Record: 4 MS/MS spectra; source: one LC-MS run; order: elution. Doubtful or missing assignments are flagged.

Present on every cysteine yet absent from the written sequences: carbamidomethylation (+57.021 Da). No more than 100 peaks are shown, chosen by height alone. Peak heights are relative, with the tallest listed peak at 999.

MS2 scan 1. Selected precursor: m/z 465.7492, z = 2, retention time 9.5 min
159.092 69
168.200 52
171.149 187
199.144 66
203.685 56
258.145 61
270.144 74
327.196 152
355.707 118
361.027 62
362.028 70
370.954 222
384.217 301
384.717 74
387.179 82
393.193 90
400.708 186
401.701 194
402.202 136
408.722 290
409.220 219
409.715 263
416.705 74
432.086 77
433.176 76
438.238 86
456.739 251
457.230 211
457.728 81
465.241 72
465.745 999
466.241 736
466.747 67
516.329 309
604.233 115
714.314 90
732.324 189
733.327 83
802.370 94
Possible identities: not identified
Observed mass: 929.484 Da

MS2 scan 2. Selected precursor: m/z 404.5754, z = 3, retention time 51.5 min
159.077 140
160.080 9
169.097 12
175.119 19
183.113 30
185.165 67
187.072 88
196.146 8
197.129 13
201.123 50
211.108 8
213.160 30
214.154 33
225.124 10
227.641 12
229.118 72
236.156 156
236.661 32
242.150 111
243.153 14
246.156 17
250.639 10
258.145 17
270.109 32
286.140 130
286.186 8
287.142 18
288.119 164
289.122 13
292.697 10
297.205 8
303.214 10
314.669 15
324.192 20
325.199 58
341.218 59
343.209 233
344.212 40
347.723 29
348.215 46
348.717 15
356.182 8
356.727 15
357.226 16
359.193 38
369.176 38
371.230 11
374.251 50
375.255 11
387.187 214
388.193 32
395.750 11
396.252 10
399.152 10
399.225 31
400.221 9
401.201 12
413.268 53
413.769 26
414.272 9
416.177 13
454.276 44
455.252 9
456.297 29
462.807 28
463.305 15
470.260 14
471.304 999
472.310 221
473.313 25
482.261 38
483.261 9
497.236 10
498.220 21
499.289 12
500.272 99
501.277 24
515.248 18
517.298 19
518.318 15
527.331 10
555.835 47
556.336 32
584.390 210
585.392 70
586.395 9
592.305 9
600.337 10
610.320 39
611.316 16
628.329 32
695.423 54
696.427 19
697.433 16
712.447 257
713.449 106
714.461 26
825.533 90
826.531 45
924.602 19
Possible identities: no peptide assigned
Observed mass: 1210.704 Da

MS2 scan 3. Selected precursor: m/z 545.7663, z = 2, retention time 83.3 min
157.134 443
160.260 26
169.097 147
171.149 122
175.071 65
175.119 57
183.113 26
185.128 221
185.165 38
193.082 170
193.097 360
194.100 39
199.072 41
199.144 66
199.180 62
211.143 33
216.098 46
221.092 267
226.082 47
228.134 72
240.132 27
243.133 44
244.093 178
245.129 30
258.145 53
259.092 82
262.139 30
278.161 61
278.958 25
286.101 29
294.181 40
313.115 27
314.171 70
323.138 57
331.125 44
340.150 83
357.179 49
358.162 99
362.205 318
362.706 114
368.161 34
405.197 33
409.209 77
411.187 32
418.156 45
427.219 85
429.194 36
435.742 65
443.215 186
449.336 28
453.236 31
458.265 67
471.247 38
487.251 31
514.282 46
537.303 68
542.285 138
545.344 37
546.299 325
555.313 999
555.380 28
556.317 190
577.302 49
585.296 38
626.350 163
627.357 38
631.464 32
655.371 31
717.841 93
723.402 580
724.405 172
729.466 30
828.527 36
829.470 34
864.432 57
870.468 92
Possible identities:
1) AIEEVLNESS (0.85)
Observed mass: 1089.518 Da
Annotated peaks: y2 (193.082), b2 (185.128), b3 (314.171), b4 (443.215), b5 (542.285), b6 (655.371), y2-H2O (175.071), y4-H2O (418.156), a2 (157.134)
Likely co-fragmented peptide: GYFPAPPVDK, 2+, precursor 545.78. Ions: b2 (221.092), y2 (262.139), b3 (368.161), y4 (458.265), y5 (555.313), y6 (626.350), y7 (723.402), y8 (870.468)

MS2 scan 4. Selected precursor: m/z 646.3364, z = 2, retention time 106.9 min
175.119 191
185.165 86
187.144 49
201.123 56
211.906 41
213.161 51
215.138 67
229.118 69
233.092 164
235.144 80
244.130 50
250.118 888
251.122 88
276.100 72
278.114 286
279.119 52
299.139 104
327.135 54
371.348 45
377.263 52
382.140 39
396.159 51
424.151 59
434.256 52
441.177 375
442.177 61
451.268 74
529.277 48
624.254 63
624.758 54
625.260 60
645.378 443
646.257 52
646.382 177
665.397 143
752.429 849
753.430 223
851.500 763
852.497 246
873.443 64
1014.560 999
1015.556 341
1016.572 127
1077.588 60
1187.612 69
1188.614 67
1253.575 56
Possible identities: none found
Observed mass: 1290.658 Da

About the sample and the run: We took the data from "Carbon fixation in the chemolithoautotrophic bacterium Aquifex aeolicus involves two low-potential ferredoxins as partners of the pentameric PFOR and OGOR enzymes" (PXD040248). The sample analysed here came from Aquifex aeolicus. Sample conditions: strain: VF5; material: cells; medium: SME mineral medium with H2/CO2 and thiosulfate; time: late exponential phase; extract: soluble fraction. The digesting enzyme was trypsin. Spectra were acquired by HCD fragmentation; the instrument was Q Exactive.